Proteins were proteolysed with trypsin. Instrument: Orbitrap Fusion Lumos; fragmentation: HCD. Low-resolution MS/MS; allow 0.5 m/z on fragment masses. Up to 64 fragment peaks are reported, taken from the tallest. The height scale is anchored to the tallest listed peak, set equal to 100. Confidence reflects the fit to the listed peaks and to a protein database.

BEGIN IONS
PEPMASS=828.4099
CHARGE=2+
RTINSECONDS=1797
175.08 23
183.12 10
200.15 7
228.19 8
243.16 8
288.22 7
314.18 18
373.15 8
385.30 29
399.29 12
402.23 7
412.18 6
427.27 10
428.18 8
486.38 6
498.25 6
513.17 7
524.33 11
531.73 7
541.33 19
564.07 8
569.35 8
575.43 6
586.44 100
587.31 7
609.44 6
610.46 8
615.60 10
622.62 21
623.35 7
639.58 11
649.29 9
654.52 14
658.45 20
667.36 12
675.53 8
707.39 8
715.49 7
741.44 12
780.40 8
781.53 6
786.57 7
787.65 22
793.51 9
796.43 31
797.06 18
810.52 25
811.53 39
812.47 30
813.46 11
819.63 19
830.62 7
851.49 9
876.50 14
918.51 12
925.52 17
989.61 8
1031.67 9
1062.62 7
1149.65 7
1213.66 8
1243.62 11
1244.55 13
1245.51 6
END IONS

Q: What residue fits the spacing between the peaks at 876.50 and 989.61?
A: It works out to 113.11, which fits leucine or isoleucine (L/I) (residue mass 113.08).

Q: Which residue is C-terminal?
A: R, that is, arginine.

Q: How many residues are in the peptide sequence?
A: A total of 15 residues.

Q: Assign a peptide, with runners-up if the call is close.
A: EIAESHLAM[+15.9949]PMVVGR (good, 85%)

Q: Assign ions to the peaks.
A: 175.08: y1, 243.16: b2, 314.18: b3, 564.07: y10^2+, 649.29: b6-H2O, 658.45: y6, 667.36: b6, 707.39: y13^2+, 741.44: b14^2+, 780.40: b7, 819.63: parent-H2O^2+, 851.49: b8, 876.50: y8, 989.61: y9, 1213.66: y11

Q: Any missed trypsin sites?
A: It has none.

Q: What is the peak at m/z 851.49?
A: The signal at m/z 851.49 corresponds to b8, namely the first 8 residues (EIAESHLA), charge 1+.

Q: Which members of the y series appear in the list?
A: y1, y6, y8, y9, y10, y11 and y13.